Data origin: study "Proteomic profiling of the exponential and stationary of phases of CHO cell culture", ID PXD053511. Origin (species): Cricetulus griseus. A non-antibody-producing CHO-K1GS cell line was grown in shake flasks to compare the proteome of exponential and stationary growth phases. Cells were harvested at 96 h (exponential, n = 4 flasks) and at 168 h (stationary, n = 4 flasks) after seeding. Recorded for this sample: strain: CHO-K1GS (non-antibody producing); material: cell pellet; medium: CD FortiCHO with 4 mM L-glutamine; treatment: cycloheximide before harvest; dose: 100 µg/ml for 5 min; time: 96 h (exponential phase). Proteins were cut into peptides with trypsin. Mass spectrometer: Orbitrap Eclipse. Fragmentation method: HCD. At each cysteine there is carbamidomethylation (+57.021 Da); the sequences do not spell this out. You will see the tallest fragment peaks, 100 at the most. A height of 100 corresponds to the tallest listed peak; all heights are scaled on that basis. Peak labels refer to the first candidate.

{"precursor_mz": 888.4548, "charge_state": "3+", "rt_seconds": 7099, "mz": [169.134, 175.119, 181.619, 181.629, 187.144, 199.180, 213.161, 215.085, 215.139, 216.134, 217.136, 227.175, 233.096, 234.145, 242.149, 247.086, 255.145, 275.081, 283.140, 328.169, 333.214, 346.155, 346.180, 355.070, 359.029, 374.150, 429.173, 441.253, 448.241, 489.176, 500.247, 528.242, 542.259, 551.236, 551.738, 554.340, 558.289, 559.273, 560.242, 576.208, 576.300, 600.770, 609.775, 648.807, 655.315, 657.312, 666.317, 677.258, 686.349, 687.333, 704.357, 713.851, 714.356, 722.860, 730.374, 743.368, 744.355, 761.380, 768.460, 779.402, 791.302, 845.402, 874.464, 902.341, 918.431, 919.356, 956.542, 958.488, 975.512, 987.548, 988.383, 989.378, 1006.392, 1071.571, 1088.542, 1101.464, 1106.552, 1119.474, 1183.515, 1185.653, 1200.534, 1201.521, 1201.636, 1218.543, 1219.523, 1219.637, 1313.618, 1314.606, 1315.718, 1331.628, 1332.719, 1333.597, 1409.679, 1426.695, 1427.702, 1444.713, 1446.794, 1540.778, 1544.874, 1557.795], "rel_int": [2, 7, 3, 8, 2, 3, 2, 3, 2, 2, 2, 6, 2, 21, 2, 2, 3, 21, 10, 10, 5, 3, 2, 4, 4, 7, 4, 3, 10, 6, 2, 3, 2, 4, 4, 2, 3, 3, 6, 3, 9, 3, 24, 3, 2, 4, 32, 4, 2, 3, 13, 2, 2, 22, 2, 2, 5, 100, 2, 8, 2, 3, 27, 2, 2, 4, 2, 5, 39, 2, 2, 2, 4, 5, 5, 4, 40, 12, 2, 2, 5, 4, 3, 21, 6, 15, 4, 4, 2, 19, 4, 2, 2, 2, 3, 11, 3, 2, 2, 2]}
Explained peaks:
y2+	234.145
y3+	333.214
y4+	448.241
y5+	576.300
y6+	704.357
y7+	761.380
y8+	874.464
y9+	975.512
y10+	1106.552
y11+	1219.637
y12+	1332.719
y14+	1544.874
b3+	275.081
b4+	374.150
b5+	489.176
b6+	576.208
b7+	677.258
b8+	791.302
b9+	919.356
b10+	1006.392
b11+	1119.474
b12+	1218.543
b13+	1331.628
b14+	1444.713
b15+	1557.795
y2-H2O+	216.134
y5-H2O+	558.289
y5-NH3+	559.273
y6-H2O+	686.349
y6-NH3+	687.333
y7-H2O+	743.368
y7-NH3+	744.355
y9-NH3+	958.488
y10-H2O+	1088.542
y11-H2O+	1201.636
b10-H2O+	988.383
b11-H2O+	1101.464
b12-H2O+	1200.534
b12-NH3+	1201.521
b13-H2O+	1313.618
b13-NH3+	1314.606
b14-H2O+	1426.695
b15-NH3+	1540.778
a3+	247.086
a4+	346.155
int(TL-CO)	187.144
int(LL-CO)	199.180
int(LV)	213.161
int(MT-H2O)	215.085
int(TL)	215.139
int(LL)	227.175
int(MT)	233.096
int(LMT-H2O)	328.169
int(LMT)	346.180
int(GQQD)	429.173
b10-H2O+ iso1	989.378
b14-H2O+ iso1	1427.702
Interpretation: GGCVDSTNQSLVLLLMTLGQQDVSK (confidence 99%)
PTMs: only the fixed ones
Elemental formula: C111H191N31O40S2
Precursor mass error: +4.5 ppm
Bonds covered: 21 of 24
Order not shown by the fragments: G1-C3, S24-K25